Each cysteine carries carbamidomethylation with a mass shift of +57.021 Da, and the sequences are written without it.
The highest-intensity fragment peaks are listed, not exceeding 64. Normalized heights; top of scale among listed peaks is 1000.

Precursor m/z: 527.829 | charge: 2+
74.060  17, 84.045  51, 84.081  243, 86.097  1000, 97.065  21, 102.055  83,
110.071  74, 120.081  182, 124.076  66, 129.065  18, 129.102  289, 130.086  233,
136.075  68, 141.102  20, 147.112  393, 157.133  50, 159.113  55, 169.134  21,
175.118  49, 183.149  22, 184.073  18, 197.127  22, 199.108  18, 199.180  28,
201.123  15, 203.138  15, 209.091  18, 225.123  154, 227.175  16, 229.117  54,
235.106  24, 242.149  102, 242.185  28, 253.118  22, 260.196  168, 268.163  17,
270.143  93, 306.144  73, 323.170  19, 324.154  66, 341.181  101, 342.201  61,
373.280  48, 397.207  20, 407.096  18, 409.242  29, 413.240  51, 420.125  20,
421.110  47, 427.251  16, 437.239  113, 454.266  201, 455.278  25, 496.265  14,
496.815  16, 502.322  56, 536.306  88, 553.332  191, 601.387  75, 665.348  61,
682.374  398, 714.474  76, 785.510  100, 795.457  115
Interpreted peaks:
- 86.10: imm(L/I)
- 682.37: b6
- 147.11: y1
- 129.10: y1-H2O
- 84.08: imm(K-NH3)
- 130.09: y1-NH3
- 454.27: b4
- 553.33: b5
- 260.20: y2
- 795.46: b7
- 437.24: b4-NH3
- 536.31: b5-NH3
- 102.06: imm(E)
- 601.39: y5
- 665.35: b6-NH3
- 342.20: internal VEI
- 502.32: y4
- 229.12: internal Q[+0.9840]V
- 84.05: imm(E-H2O)
- 373.28: y3
- 199.18: internal IL-CO
- 242.19: y2-H2O
- 197.13: b2
- 169.13: a2
- 268.16: b5-H2O++
- 227.18: internal IL
- 201.12: internal Q[+0.9840]V-CO
Suggested sequence: VPKQ[+0.9840]VEILK
How sure: tentative
Other candidates: VPKVQ[+0.9840]EILK - doubtful
Observed mass: 1053.643 Da

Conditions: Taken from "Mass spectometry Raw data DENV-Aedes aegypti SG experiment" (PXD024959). Species listed for the study: Aedes aegypti and Dengue virus. DENV2 virions grown in C6/36 cells, sucrose-gradient purified, incubated 1 h at 30 °C with or without salivary gland extract, re-purified, heat inactivated, precipitated, trypsin digested; LC-MS/MS on Orbitrap; Mascot/Scaffold search. The digestion used trypsin.